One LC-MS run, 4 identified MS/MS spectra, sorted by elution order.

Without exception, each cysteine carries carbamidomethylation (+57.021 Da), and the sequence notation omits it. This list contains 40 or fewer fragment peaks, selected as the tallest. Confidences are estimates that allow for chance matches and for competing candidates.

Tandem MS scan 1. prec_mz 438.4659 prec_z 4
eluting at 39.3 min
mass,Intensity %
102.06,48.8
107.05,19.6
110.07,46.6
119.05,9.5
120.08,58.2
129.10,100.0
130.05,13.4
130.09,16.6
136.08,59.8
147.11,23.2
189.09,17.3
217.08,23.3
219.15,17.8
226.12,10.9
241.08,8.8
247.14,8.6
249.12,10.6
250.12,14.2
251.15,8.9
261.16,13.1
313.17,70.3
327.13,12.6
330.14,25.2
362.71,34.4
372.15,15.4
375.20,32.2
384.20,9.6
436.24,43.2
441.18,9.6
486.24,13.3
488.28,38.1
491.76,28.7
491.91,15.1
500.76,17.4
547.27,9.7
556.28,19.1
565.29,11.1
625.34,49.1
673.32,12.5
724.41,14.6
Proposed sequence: NYKSEEEFVHINNK (99%)
Mods: none | Monoisotopic mass: 1749.8322 Da | Mass error: +1.3 ppm | Measured neutral mass: 1749.834 Da
Peak identities: {"102.06": "immonium E", "110.07": "immonium H", "120.08": "immonium F", "129.10": "y1-H2O", "130.09": "y1-NH3", "136.08": "immonium Y", "147.11": "y1", "189.09": "int SE-CO", "217.08": "int SE", "219.15": "int FV-CO", "247.14": "int FV", "250.12": "a2", "251.15": "int HI", "261.16": "y2", "313.17": "y5 2+", "362.71": "y6 2+", "375.20": "y3", "384.20": "int FVH", "436.24": "y7 2+", "488.28": "y4", "491.76": "y8-H2O 2+", "491.91": "y12 3+", "500.76": "y8 2+", "556.28": "y9-H2O 2+", "565.29": "y9 2+", "625.34": "y5", "673.32": "y11 2+", "724.41": "y6"}

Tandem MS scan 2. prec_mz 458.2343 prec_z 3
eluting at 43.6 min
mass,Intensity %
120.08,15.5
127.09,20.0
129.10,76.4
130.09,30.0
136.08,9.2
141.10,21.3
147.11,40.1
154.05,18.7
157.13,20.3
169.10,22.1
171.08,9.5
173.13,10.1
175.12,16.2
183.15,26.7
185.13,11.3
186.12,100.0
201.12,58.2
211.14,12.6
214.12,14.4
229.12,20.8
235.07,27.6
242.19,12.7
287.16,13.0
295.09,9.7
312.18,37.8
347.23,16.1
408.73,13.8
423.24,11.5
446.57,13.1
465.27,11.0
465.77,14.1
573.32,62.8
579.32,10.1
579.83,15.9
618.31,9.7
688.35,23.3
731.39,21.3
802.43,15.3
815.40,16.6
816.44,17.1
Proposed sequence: SM[Oxidation]LPLSTSLDHR (90%)
Mods: oxidation on M2 | Monoisotopic mass: 1371.6816 Da | Mass error: -0.4 ppm | Measured neutral mass: 1371.681 Da
Peak identities: {"171.08": "b2-CH4SO", "175.12": "y1", "235.07": "b2", "312.18": "y2", "815.40": "y7"}

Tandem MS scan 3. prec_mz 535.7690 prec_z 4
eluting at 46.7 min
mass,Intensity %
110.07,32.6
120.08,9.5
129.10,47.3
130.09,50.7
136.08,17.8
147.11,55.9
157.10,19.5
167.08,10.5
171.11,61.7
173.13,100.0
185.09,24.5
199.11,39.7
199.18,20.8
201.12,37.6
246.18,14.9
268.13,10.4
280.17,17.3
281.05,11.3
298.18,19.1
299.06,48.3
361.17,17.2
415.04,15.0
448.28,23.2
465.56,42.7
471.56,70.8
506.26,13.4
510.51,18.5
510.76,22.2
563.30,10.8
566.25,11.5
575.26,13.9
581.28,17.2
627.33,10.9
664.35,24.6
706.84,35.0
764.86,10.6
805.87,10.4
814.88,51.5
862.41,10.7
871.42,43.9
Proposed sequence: TPSLITDYREYHTDTTVK (99%)
Mods: none | Monoisotopic mass: 2139.0484 Da | Mass error: -0.7 ppm | Measured neutral mass: 2139.047 Da
Peak identities: {"110.07": "immonium H", "129.10": "y1-H2O", "130.09": "y1-NH3", "136.08": "immonium Y", "147.11": "y1", "157.10": "int PS-CO", "167.08": "int PS-H2O", "171.11": "a2", "173.13": "int SL-CO", "185.09": "int PS", "199.11": "b2", "201.12": "int SL", "246.18": "y2", "268.13": "b3-H2O", "280.17": "int PSL-H2O", "298.18": "int PSL", "448.28": "y4", "471.56": "y11 3+", "510.51": "y17 4+", "510.76": "y17 4+ 13C", "563.30": "y5", "581.28": "y14 3+", "627.33": "int PSLITD", "664.35": "y6", "706.84": "y11 2+", "805.87": "y13-H2O 2+", "814.88": "y13 2+", "862.41": "y14-H2O 2+", "871.42": "y14 2+"}

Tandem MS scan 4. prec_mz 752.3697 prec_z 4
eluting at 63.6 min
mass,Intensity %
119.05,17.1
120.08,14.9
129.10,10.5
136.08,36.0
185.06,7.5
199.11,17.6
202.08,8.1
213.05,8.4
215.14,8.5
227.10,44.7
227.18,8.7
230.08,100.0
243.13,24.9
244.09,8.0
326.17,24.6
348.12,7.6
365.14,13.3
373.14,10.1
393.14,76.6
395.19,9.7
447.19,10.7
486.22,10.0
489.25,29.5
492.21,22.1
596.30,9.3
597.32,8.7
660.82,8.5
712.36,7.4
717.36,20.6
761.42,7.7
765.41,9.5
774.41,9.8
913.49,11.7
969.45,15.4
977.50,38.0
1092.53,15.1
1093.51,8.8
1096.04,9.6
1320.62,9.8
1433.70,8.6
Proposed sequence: DNYVPEVSALDQEIIEVDPDTKEM[Oxidation]LK (90%)
Mods: oxidation on M24 | Monoisotopic mass: 3005.4427 Da | Mass error: +2.3 ppm | Measured neutral mass: 3005.450 Da
Peak identities: {"129.10": "y1-H2O", "136.08": "immonium Y", "199.11": "int PE-CO", "202.08": "a2", "213.05": "b2-NH3", "215.14": "int EI-CO", "227.10": "int PE", "227.18": "int II", "230.08": "b2", "243.13": "int EI", "244.09": "int DQ", "326.17": "int VPE", "365.14": "a3", "373.14": "int DQE", "393.14": "b3", "486.22": "int LDQE", "489.25": "y8 2+", "492.21": "b4", "596.30": "y10 2+", "660.82": "y11 2+", "717.36": "y12 2+", "765.41": "y6", "977.50": "y8", "1092.53": "y9", "1320.62": "y11", "1433.70": "y12"}

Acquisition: The biological source of the sample is Mus musculus. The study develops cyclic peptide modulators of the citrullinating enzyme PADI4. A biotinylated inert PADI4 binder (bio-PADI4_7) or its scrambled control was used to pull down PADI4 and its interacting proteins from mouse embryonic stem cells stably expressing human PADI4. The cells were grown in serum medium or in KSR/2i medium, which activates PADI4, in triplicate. Sample conditions: strain: E14 mouse embryonic stem cells; material: cell lysate; genotype: stable expression of human PADI4; extract: cyclic peptide pull-down. Enzyme used for proteolysis: trypsin. Mass spectrometer: Q Exactive. Fragmentation method: HCD.